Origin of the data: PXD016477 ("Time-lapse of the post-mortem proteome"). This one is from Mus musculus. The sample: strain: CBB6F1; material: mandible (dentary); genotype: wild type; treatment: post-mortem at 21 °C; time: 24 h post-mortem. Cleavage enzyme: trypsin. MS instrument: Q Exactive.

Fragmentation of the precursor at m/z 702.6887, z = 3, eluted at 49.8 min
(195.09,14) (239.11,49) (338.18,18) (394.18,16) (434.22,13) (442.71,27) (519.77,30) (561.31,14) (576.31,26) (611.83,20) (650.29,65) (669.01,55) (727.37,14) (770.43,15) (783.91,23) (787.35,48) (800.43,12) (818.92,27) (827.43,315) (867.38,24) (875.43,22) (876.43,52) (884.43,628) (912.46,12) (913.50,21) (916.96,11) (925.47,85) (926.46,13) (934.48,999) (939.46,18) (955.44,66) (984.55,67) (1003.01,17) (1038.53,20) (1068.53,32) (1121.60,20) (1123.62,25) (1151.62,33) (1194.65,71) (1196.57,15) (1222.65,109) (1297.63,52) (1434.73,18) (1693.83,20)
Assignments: 434.22 [y3] | 650.29 [y5] | 787.35 [y6] | 394.18 [y6^2] | 442.71 [y7^2] | 955.44 [y8] | 1068.53 [y9] | 1297.63 [y11] | 727.37 [y12^2] | 783.91 [y13^2] | 827.43 [y14^2] | 934.48 [y16^2] | 1003.01 [y17^2] | 669.01 [y17^3] | 239.11 [b2] | 338.18 [b3] | 1038.53 [b9] | 519.77 [b9^2] | 1151.62 [b10] | 576.31 [b10^2] | 1222.65 [b11] | 611.83 [b11^2] | 867.38 [y7-NH3] | 818.92 [y14-NH3^2] | 876.43 [y15-NH3^2] | 925.47 [y16-H2O^2] | 1123.62 [a10] | 1194.65 [a11]
Matches: {"THVDSLRTQLAPHSEQMR": 0.99}
Modified residues: none | Precursor mass error: +0.3 ppm | Explained intensity: 72% | Taxon: Mus musculus | Observed mass: 2105.044 Da | Order not fixed by the main ion series: T8-Q9, S14-E15, Q16-R18